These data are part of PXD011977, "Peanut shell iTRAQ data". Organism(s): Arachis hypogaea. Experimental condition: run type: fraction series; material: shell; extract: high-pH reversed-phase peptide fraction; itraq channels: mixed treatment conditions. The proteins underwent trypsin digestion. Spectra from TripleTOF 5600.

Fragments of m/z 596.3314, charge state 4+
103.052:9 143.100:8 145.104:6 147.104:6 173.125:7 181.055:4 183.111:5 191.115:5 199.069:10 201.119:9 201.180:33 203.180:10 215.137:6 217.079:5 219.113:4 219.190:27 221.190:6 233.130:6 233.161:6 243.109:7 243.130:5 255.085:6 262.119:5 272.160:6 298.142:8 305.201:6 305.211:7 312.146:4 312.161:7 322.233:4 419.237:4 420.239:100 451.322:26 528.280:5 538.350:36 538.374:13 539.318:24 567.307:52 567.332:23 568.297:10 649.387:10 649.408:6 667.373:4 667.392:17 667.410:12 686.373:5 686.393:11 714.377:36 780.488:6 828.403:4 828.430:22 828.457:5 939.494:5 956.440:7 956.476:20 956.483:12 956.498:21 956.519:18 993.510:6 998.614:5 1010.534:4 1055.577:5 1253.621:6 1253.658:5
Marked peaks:
451.322: y1 +K[+304.2054]
538.350: y2 +S
667.392: y3 +E
780.488: y4 +L
420.239: b1 +[+304.2054]-D
567.307: b2 +F
714.377: b3 +F
828.430: b4 +N
956.476: b5 +Q
649.387: y3-H2O
1253.621: b8-H2O
539.318: a2
686.373: a3
219.113: AF internal
243.109: NQ internal
262.119: FN internal
272.160: SLA internal
305.211: intact tag
Interpretation: [+304.2054]-DFFNQVESLAFLESK[+304.2054], probability 99%
Mods: an iTRAQ 8-plex tag on the N-terminus and an iTRAQ 8-plex tag on K15
Mass error: +9.9 ppm
Matched intensity: 49%
Backbone bonds with an ion: 9 of 14
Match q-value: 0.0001
Residues the ladder does not order: V6-F11